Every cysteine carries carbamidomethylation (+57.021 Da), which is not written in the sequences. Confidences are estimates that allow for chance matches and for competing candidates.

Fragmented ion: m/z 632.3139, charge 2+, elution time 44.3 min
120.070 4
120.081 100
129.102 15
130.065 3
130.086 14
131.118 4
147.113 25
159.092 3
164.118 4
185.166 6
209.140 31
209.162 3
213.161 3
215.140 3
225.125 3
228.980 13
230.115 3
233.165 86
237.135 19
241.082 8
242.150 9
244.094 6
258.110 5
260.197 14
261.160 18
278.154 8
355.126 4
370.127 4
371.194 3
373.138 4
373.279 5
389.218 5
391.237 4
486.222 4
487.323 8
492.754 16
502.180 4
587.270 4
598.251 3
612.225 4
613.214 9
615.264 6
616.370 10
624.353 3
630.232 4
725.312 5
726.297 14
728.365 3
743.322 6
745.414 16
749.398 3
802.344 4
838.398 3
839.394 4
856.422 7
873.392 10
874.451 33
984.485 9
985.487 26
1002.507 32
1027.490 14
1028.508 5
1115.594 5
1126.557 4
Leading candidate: HVYDTWALMK - very high, 98%
Mods: none; Formula: C59H86N14O15S; Calculated monoisotopic mass: 1262.6118 Da; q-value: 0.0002; Precursor neutral mass: 1262.613 Da; Residues whose order the peaks leave open: Y3-D4, T5-W6
Peak identities:
| m/z | ion |
|---|---|
| 129.10 | y1-H2O+ |
| 130.09 | y1-NH3+ |
| 147.11 | y1+ |
| 159.09 | Imm-W |
| 209.14 | a2+ |
| 237.14 | b2+ |
| 278.15 | y2+ |
| 391.24 | y3+ |
| 598.25 | b5-H2O+ |
| 749.40 | y6+ |
| 802.34 | b6+ |
| 873.39 | b7+ |
| 1027.49 | y8+ |
| 1126.56 | y9+ |
Likely interfering peptide: FLQEEENIIK (2+, m/z 631.83): y2+ 260.20, b2+ 261.16, y3+ 373.28, b3+ 389.22, y4+ 487.32, y5+ 616.37, y6+ 745.41, y7+ 874.45, y8+ 1002.51, y9+ 1115.59

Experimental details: Conditions of this sample: organism: Metallosphaera javensis; material: whole cells; treatment: none (host monoculture). The protease used was trypsin. Precursors were fragmented using HCD; instrument: Orbitrap Exploris 480.